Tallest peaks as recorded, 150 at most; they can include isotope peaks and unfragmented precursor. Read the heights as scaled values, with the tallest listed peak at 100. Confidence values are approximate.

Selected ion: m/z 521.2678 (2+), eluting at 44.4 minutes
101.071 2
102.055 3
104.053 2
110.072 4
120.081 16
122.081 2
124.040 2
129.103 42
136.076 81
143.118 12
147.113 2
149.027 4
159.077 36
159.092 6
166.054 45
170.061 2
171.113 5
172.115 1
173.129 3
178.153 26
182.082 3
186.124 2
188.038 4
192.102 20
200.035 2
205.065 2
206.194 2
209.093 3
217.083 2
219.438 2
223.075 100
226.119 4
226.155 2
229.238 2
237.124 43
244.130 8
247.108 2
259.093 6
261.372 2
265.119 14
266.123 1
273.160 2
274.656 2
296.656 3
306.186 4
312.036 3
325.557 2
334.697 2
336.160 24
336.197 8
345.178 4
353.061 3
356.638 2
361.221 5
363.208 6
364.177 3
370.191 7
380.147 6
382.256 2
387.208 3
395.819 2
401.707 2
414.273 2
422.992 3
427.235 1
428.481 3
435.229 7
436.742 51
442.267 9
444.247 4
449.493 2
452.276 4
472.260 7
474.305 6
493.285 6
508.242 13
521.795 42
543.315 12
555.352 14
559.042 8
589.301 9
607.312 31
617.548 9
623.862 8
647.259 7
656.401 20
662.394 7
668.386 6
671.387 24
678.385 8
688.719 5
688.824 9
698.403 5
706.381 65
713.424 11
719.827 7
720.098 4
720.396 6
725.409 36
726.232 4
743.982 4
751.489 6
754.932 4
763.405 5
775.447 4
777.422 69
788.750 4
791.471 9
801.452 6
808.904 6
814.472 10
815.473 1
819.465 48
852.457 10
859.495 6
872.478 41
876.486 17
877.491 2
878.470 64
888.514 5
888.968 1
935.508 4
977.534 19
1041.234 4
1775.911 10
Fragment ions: 166.05 = y1 +M[Oxidation], 223.08 = y2 +G, 336.16 = y3 +I, 435.23 = y4 +V, 662.39 = y6 +KV, 777.42 = y7 +D, 878.47 = y8 +T, 265.12 = b2 +YT, 380.15 = b3 +D, 508.24 = b4 +K, 607.31 = b5 +V, 706.38 = b6 +V, 819.47 = b7 +I, 876.49 = b8 +G, 102.06 = y1-CH4SO, 159.08 = y2-CH4SO, 205.07 = y2-H2O, 713.42 = y7-CH4SO, 814.47 = y8-CH4SO, 247.11 = b2-H2O, 589.30 = b5-H2O, 345.18 = b6-NH3++, 801.45 = b7-H2O, 237.12 = a2, 678.39 = a6, 791.47 = a7, 217.08 = int(TD), 244.13 = int(DK), 442.27 = int(DKVV), 444.25 = int(TDKV), 104.05 = immonium M, 136.08 = immonium Y, 266.12 = b2 isotope, 815.47 = y8-CH4SO isotope, 877.49 = b8 isotope
Plausible peptides:
1. YTDKVVIGM[Oxidation], probability 99%
Modified residues: oxidation on M9
Elemental formula: C46H76N10O15S
Theoretical neutral mass: 1040.5212 Da
Share of listed intensity explained: 53%
Backbone bonds with an ion: 8 of 8
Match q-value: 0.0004
Source protein: Alpha-enolase (ENO1, P06733)
Position in protein: 236-244
Taxon: Homo sapiens
Another precursor seems to contribute: GIFGGHIRSV/2 at m/z 521.79, with 171.11 = b2, 361.22 = y3, 474.31 = y4, 668.39 = y6, 725.41 = y7, 872.48 = y8

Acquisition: Species: Homo sapiens. Conditions of this sample: strain: HCT116; material: colon cancer cells. Peptides analyzed as is, no protease digest. MS instrument: Orbitrap Fusion Lumos.